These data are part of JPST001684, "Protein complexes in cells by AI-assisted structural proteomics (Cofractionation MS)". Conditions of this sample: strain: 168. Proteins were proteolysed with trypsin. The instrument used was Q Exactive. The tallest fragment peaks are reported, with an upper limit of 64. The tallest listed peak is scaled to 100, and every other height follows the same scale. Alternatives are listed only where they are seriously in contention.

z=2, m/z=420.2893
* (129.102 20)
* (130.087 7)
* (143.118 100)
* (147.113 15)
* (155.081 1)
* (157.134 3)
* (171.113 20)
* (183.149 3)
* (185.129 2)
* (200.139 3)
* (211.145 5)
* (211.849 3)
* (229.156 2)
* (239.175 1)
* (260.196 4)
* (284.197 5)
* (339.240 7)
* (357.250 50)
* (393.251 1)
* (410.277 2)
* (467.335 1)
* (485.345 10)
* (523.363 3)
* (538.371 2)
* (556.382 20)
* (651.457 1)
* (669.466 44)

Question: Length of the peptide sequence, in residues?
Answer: The peptide is 8 residues long.

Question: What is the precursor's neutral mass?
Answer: The m/z less the proton mass (1.00728), all multiplied by 2, is 838.564 Da.

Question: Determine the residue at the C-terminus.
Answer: K (lysine).

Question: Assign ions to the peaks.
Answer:
| m/z | ion |
|---|---|
| 129.10 | y1-H2O |
| 130.09 | y1-NH3 |
| 143.12 | a2 |
| 147.11 | y1 |
| 157.13 | int LA-CO |
| 171.11 | b2 |
| 183.15 | int PL-CO |
| 185.13 | int LA |
| 200.14 | int AK |
| 211.15 | int PL |
| 260.20 | y2 |
| 284.20 | b3 |
| 339.24 | y3-H2O |
| 357.25 | y3 |
| 410.28 | int LAKP |
| 467.34 | y4-H2O |
| 485.35 | y4 |
| 556.38 | y5 |
| 669.47 | y6 |

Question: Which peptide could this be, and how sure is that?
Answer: GILAKPLK
Chance of being right: 99%
Next best: nothing close

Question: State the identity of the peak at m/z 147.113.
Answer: That's y1 at m/z 147.113, in other words the last residue (K), charge 1+.

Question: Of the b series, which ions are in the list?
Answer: b2 and b3.